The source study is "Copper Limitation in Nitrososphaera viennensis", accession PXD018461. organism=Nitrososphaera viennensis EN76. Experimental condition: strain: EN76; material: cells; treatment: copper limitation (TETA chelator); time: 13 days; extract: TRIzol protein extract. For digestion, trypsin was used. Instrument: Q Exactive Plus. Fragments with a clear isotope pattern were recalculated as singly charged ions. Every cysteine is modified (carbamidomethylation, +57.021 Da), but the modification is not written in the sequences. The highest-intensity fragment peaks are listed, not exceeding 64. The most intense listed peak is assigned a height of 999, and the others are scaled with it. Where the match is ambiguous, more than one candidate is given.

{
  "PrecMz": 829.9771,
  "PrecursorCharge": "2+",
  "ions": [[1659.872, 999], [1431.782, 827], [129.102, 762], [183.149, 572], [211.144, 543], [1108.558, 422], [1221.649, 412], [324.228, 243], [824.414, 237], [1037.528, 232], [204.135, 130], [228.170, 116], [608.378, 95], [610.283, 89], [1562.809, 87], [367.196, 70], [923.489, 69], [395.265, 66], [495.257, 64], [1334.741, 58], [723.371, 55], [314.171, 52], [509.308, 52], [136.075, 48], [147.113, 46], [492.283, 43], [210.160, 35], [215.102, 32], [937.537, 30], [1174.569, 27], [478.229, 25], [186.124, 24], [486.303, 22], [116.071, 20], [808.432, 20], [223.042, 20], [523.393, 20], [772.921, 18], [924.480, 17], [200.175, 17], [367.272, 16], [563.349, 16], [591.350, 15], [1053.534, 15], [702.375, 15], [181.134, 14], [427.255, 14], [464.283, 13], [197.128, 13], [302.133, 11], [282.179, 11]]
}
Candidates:
* KVPIIANVTLDQYGK (firm, 99%)
Formula: C76H127N19O22 | Explained intensity: 69% | Backbone bonds with an ion: 13 of 14 | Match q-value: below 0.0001 | Order taken from the database: K1-V2
Labelled peaks: 129.102 y1-H2O, 136.075 imm Y, 147.113 y1, 186.124 y2-H2O, 197.128 int VP, 200.175 a2, 204.135 y2, 210.160 b2-H2O, 211.144 b2-NH3, 228.170 b2, 324.228 int PII, 367.196 y3, 395.265 int PIIA, 478.229 y4-NH3, 495.257 y4, 509.308 int PIIAN, 608.378 int PIIANV, 610.283 y5, 723.371 y6, 824.414 y7, 923.489 y8, 1037.528 y9, 1108.558 y10, 1221.649 y11, 1334.741 y12, 1431.782 y13